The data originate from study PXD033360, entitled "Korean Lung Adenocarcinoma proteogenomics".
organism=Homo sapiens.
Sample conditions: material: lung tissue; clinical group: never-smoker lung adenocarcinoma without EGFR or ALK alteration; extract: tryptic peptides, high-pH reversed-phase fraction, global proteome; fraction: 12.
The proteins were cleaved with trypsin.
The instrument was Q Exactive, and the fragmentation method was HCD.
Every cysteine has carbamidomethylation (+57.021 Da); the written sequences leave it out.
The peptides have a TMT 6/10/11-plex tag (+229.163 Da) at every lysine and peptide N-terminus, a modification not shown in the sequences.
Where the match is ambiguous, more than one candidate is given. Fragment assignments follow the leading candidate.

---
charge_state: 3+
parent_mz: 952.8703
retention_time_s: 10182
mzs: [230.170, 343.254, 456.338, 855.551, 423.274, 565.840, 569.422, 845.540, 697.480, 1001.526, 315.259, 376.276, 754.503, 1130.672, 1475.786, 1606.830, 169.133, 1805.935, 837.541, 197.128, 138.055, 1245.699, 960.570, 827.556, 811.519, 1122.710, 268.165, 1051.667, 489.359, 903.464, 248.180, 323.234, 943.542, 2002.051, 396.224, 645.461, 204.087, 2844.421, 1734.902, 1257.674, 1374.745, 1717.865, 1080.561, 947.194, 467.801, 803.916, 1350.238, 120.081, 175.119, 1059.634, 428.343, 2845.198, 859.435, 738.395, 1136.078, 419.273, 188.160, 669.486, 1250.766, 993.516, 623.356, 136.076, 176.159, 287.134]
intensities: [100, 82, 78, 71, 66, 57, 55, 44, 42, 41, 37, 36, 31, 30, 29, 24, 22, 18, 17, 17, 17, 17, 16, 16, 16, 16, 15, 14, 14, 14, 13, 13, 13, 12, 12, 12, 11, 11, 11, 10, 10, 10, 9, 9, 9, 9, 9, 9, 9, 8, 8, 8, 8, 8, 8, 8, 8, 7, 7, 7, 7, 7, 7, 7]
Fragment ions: 376.276 y1, 489.359 y2, 645.461 y3, 323.234 y3(2+), 845.540 y5, 423.274 y5(2+), 960.570 y6, 1059.634 y7, 1130.672 y8, 565.840 y8(2+), 1245.699 y9, 623.356 y9(2+), 1374.745 y10, 1475.786 y11, 738.395 y11(2+), 1606.830 y12, 803.916 y12(2+), 1734.902 y13, 1805.935 y14, 903.464 y14(2+), 2002.051 y16, 1001.526 y16(2+), 1080.561 y18(2+), 1257.674 y21(2+), 343.254 b1, 456.338 b2, 569.422 b3, 697.480 b4, 754.503 b5, 855.551 b6, 1051.667 b8, 1122.710 b9, 1250.766 b10, 943.542 y6-17, 1717.865 y13-17, 859.435 y13-17(2+), 1136.078 y19-17(2+), 837.541 b6-18, 315.259 a1, 428.343 a2, 669.486 a4, 827.556 a6, 947.194 precursor-17(3+), 169.133 int. PV-28, 197.128 int. PV, 268.165 int. PVA, 287.134 int. QGT, 396.224 int. PVAQ, 230.170 cleaved tag
Possible identities: {"ILLQGTPVAQMTEDAVDAERLK": 0.99}
Calculated mass: 2855.5832 Da | Precursor error: +2.0 ppm | Matched intensity: 89% | Backbone bonds with an ion: 19 of 21 | From protein: Complement C3 (C3, P01024) | Position in protein: 980-1001 | Observed mass: 2855.589 Da | Stretches of unproven order: P7-V8, A18-E19